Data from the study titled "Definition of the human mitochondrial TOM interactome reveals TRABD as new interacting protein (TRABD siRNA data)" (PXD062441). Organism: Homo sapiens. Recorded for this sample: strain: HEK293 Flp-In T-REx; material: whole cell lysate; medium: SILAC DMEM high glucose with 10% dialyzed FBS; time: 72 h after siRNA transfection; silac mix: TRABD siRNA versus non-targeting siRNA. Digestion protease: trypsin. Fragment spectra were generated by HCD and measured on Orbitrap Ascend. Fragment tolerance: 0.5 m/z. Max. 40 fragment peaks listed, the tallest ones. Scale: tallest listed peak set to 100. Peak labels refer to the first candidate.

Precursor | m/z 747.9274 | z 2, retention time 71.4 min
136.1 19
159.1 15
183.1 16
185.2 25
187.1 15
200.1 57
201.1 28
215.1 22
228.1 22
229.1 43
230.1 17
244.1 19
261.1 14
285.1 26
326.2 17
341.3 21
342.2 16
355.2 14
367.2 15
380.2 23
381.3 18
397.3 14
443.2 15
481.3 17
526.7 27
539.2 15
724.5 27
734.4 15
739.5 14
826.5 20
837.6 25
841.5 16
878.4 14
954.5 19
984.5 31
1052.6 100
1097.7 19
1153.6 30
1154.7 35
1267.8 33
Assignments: 229.1 (b2), 355.2 (y3), 443.2 (b4), 739.5 (y7), 826.5 (y8), 954.5 (a9), 1052.6 (y10), 1153.6 (y11)
Interpretation: VEITPESILSALSK[Label:13C(6)15N(2)], fairly confident
Calculated monoisotopic mass: 1493.8432 Da | Error: -2.0 ppm | Intensity explained: 27% | Cleavages seen: 6 of 13 | Protein match: Regulation of nuclear pre-mRNA domain-containing protein 2 (RPRD2, Q5VT52) | Species: Homo sapiens | Order taken from the database: V1-E2, P5-E6, I8-A11, L12-K14